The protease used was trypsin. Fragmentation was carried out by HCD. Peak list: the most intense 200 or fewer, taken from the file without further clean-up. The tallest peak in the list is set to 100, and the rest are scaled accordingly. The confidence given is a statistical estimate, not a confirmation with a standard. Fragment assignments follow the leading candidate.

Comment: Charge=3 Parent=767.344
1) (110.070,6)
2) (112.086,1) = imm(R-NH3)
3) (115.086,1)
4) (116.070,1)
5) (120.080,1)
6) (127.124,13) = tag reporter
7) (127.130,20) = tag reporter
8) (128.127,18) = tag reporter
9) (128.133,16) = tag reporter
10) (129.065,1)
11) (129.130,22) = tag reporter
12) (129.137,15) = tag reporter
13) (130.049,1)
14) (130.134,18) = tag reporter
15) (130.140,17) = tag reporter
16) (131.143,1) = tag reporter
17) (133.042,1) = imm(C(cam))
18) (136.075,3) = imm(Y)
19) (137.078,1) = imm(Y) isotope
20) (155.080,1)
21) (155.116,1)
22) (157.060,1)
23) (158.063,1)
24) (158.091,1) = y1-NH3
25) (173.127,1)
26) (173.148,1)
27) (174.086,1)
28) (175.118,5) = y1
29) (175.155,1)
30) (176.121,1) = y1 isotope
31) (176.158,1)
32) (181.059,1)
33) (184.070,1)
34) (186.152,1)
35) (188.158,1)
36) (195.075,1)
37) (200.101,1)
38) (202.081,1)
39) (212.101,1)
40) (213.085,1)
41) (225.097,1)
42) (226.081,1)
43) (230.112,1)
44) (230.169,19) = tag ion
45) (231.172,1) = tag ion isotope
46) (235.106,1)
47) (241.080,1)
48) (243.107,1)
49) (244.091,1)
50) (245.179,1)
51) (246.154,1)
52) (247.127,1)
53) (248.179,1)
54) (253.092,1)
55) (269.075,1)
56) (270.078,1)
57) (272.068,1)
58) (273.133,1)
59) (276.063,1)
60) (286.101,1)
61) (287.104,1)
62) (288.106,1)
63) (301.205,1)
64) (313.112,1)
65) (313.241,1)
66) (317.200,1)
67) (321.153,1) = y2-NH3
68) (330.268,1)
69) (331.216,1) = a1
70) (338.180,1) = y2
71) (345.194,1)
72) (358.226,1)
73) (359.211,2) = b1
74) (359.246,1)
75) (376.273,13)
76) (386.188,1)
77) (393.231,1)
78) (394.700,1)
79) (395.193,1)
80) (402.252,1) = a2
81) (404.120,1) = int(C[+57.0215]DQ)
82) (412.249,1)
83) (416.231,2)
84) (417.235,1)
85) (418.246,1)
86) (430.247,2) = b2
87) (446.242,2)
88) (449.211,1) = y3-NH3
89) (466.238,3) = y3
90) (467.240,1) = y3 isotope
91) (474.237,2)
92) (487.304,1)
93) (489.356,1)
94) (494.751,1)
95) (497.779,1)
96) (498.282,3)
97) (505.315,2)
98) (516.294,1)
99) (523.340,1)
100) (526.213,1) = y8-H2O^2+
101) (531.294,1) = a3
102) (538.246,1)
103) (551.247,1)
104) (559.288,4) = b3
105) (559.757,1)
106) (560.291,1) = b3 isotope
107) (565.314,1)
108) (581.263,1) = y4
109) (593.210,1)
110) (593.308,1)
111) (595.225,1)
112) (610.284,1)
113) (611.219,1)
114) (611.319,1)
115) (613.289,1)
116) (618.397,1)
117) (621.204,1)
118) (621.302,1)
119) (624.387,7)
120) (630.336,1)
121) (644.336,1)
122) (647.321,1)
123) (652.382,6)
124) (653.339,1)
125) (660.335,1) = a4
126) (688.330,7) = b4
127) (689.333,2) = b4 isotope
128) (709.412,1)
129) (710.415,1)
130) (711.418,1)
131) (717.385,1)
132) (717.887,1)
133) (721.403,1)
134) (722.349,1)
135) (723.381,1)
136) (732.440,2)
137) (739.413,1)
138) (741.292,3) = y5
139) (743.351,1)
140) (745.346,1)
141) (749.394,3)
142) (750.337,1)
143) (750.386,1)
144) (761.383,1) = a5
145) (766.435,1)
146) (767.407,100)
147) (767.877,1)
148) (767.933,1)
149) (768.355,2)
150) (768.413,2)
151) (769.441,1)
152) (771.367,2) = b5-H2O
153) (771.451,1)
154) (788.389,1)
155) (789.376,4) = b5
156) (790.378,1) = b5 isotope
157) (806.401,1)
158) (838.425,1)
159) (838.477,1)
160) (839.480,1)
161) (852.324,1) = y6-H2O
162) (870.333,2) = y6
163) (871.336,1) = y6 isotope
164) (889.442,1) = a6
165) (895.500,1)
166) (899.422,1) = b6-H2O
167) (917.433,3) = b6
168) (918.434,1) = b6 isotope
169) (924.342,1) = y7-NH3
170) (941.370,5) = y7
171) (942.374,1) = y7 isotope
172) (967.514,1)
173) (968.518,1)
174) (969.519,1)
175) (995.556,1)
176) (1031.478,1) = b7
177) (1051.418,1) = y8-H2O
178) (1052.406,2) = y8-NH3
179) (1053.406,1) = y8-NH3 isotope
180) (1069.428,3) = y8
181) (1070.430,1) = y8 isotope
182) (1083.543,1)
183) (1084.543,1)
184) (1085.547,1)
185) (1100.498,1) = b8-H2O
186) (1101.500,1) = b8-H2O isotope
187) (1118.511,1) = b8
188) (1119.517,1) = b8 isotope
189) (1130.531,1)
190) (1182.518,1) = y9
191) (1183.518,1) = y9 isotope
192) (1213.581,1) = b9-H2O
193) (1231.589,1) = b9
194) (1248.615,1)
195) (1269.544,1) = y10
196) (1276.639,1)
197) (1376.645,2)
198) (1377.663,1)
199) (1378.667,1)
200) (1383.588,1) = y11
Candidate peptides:
#1 [+229.1629]-EAEETQNSLQAEC[+57.0215]DQYR: 0.99
Chemical formula: C90[13C]4H147N26[15N]O38S
Calculated monoisotopic mass: 2299.0226 Da